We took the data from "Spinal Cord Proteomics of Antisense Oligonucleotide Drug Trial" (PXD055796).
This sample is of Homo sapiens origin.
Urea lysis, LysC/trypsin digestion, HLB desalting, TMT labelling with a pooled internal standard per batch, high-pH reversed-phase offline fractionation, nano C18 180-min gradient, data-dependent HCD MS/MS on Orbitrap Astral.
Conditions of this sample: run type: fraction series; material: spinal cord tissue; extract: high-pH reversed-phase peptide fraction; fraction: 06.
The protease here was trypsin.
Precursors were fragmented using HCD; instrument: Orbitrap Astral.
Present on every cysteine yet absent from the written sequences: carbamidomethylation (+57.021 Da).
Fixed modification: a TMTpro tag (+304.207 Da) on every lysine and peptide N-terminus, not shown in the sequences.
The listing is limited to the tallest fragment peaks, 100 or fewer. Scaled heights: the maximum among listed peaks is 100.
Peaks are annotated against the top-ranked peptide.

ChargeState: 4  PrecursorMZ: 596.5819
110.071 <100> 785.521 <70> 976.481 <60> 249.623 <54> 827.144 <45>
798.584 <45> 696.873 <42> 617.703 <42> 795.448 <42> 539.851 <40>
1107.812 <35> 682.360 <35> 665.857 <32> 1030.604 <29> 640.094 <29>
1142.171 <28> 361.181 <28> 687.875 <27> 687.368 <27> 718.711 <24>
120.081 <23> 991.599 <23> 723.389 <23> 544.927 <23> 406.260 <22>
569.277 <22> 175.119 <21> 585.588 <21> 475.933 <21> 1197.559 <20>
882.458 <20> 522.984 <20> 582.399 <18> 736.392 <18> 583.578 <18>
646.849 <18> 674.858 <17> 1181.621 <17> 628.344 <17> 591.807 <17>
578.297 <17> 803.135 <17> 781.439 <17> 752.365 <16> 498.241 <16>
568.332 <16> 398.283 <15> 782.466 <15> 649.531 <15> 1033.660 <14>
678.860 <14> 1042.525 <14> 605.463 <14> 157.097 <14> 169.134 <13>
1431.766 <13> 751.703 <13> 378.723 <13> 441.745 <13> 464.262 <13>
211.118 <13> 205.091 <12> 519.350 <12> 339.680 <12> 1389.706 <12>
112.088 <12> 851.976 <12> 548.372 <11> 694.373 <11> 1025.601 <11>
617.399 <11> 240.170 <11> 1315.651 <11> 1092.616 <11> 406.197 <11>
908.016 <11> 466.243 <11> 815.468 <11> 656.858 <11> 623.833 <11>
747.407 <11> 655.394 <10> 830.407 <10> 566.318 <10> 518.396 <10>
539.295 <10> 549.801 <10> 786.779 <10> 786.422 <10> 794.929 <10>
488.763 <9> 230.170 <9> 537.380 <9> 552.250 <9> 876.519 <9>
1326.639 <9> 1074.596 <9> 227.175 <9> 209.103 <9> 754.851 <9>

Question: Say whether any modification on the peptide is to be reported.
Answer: No.

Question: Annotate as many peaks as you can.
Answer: {"imm H": 110.071, "imm R-NH3": 112.088, "imm F": 120.081, "y1": 175.119, "y4^2+": 249.623, "y3": 361.181, "b1": 406.260, "y4": 498.241, "b2": 519.350, "y5-NH3": 552.250, "y5": 569.277, "y12-H2O^2+": 656.858, "y12^2+": 665.857, "y6": 682.360, "b10-H2O^2+": 687.875, "b10^2+": 696.873, "b11-H2O^2+": 736.392, "b12-NH3^2+": 786.422, "b12^2+": 794.929, "y7": 795.448, "y16^2+": 882.458, "b14^2+": 908.016, "y10-H2O": 1074.596, "y10": 1092.616, "y13": 1431.766}

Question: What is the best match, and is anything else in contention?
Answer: TITGFQTHTTPVLLAHGER (confident, 99%)

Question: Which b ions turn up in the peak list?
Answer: b1, b2, b10, b12 and b14.

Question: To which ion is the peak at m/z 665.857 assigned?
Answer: The annotation at m/z 665.857 is y12^2+, which stands for the last 12 residues (HTTPVLLAHGER), charge 2+.

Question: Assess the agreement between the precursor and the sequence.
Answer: Theory gives m/z 596.5818; the error is then +0.2 ppm.